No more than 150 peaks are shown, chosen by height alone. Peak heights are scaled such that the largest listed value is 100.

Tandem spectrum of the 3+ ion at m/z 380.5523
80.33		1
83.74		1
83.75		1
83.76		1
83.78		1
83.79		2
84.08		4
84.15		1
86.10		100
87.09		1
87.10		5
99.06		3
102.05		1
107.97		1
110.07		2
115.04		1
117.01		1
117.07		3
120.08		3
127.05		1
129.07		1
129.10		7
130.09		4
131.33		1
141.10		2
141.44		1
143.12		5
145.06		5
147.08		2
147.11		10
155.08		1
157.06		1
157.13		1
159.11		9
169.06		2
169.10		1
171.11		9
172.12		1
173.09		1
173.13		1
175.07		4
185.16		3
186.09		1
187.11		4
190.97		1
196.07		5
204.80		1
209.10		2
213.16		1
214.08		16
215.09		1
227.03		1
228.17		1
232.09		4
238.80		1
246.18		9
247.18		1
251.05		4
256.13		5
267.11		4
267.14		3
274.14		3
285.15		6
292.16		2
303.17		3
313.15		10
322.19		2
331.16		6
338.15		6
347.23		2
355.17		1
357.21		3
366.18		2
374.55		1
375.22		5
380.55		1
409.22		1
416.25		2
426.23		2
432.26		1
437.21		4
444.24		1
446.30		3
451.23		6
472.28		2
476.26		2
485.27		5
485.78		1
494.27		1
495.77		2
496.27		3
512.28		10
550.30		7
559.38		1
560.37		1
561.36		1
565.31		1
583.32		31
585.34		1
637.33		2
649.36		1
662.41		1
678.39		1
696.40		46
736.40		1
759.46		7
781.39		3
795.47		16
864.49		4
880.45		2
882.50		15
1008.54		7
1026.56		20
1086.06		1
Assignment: IGSSVIAHEVK (confident, 99%)
Mods: none | Chemical formula: C50H86N14O16 | Theoretical neutral mass: 1138.6346 Da | Mass error: +0.4 ppm | Observed mass: 1138.635 Da | Order taken from the database: none
Identified fragments: Imm-K-17 (84.08); Imm-L/I (86.10); Imm-L/I M+1 (87.10); Imm-E (102.05); Imm-H (110.07); int(GS-28) (117.07); int(GS-18) (127.05); y1-18 (129.10); y1-17 (130.09); a2 (143.12); int(GS) (145.06); int(SS-28) (147.08); y1 (147.11); int(SS-18) (157.06); int(SV-28) (159.11); int(SV-18) (169.10); b2 (171.11); b2 M+1 (172.12); int(SS) (175.07); int(VI-28) (185.16); int(SV) (187.11); int(AH) (209.10); int(VI) (213.16); int(GSS-18) (214.08); int(GSS-18) M+1 (215.09); y2-18 (228.17); int(GSS) (232.09); y2 (246.18); y2 M+1 (247.18); int(SSV-18) (256.13); int(HE) (267.11); int(SSV) (274.14); y5^2+ (292.16); int(IAH) (322.19); int(GSSV) (331.16); int(AHE) (338.15); y3-18 (357.21); int(HEV) (366.18); prec-18^3+ (374.55); y3 (375.22); prec^3+ (380.55); a5 (416.25); b5-18 (426.23); int(AHEV) (437.21); b5 (444.24); int(IAHE) (451.23); y9-18^2+ (476.26); y9^2+ (485.27); y4-18 (494.27); y4 (512.28); y5-18 (565.31); y5 (583.32); y6-18 (678.39); y6 (696.40); y7 (795.47); y8-18 (864.49); y8 (882.50); y10-18 (1008.54); y10 (1026.56)

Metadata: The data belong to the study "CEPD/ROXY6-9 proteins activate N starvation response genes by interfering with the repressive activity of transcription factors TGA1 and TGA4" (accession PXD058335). Sampled organism(s): Arabidopsis thaliana. Experimental condition: strain: Col-0; material: root; treatment: biotin 150 µM, 1 h; extract: streptavidin pull-down of biotinylated proteins. The enzyme used for digestion was trypsin. Instrument used: Q Exactive HF. Where isotope peaks gave a fragment's charge, it was converted to its singly charged m/z.